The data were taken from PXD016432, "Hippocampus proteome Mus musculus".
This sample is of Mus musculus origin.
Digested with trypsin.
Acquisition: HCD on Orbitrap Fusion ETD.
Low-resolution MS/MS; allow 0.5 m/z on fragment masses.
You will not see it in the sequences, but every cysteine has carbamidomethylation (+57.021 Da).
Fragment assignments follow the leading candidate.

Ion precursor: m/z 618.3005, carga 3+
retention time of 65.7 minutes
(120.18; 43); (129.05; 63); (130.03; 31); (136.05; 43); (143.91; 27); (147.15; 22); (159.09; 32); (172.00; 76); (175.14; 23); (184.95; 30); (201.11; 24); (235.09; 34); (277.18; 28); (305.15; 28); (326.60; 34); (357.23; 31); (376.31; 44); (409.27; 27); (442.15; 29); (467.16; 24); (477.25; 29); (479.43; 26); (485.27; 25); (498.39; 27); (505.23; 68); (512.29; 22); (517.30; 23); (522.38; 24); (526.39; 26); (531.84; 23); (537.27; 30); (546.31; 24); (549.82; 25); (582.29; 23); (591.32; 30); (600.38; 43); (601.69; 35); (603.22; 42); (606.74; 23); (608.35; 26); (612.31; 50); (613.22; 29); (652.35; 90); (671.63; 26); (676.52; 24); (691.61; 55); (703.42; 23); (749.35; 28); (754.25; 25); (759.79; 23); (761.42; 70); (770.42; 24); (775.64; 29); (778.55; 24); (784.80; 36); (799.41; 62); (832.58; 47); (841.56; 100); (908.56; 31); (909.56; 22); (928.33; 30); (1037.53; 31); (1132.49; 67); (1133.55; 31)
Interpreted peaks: 120.18 = immonium F, 129.05 = y1-H2O, 147.15 = y1, 172.00 = b1, 201.11 = y2-NH3, 305.15 = y3, 376.31 = y4, 505.23 = y5, 601.69 = b10^2+, 608.35 = b5, 612.31 = p-H2O^3+, 652.35 = y6, 691.61 = y12^2+, 703.42 = b6-H2O, 749.35 = y13^2+, 784.80 = y14^2+, 799.41 = y7, 841.56 = y15^2+, 928.33 = y8, 1132.49 = y10, 1133.55 = y10 isotope
Proposed peptides: {"(carb)-QLADHLGFEFFEASAK": "highly likely"}
Modifications: carbamylation on the N-terminus | Share of listed intensity explained: 44% | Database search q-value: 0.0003 | Protein: Ras-related protein Rab-3A (Rab3a, P63011) | Order not fixed by the main ion series: G7-F8, S14-A15